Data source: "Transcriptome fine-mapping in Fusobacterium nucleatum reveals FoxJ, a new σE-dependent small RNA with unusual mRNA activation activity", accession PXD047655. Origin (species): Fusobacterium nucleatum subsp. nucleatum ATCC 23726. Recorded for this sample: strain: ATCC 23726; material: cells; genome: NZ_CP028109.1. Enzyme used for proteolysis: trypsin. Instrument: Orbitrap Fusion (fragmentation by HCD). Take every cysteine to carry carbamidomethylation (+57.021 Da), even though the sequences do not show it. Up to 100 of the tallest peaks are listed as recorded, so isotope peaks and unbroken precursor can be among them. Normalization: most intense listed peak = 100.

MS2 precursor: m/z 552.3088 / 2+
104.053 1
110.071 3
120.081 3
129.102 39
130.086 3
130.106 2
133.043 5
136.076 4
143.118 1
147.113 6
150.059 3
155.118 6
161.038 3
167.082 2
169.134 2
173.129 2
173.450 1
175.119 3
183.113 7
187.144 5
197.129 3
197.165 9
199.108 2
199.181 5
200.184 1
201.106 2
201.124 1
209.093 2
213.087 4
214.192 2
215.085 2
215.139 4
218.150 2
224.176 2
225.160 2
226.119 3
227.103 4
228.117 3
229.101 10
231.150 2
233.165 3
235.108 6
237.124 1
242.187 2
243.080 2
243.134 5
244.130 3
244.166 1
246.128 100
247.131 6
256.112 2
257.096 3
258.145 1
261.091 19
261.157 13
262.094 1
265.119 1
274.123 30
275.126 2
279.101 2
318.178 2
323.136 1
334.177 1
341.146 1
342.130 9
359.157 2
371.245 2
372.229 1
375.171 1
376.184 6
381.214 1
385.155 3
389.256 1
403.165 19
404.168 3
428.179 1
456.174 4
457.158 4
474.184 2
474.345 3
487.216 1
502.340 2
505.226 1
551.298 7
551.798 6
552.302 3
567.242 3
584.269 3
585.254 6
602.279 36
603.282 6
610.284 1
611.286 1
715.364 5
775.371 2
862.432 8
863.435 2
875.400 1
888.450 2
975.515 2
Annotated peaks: y1+ (147.113) | y2+ (261.157) | y3+ (376.184) | y4+ (505.226) | y5+ (602.279) | y6+ (715.364) | y7+ (862.432) | y8+ (975.515) | b2+ (242.187) | b3+ (389.256) | b4+ (502.340) | y1-H2O+ (129.102) | y1-NH3+ (130.086) | y2-NH3+ (244.130) | y3-NH3+ (359.157) | y4-H2O+ (487.216) | y5-H2O+ (584.269) | y5-NH3+ (585.254) | b2-H2O+ (224.176) | b2-NH3+ (225.160) | b3-H2O+ (371.245) | b3-NH3+ (372.229) | a2+ (214.192) | a4+ (474.345) | int. PED (342.130) | int. PEDN (456.174) | imm(F) (120.081) | y1-H2O+ isotope (130.106) | y5+ isotope (603.282) | y7+ isotope (863.435)
First choice: KIFLPEDNK
Match probability: 99%
Not ruled out: -
Mods: none; Elemental formula: C51H82N12O15; Calculated mass: 1102.6023 Da; Intensity explained: 33%; Bonds covered: 8 of 8; From protein: MORN repeat protein (HMPREF0397_1313, D5RDM8); Location: 56-64; Species: Fusobacterium nucleatum; Measured neutral mass: 1102.603 Da; Order taken from the database: none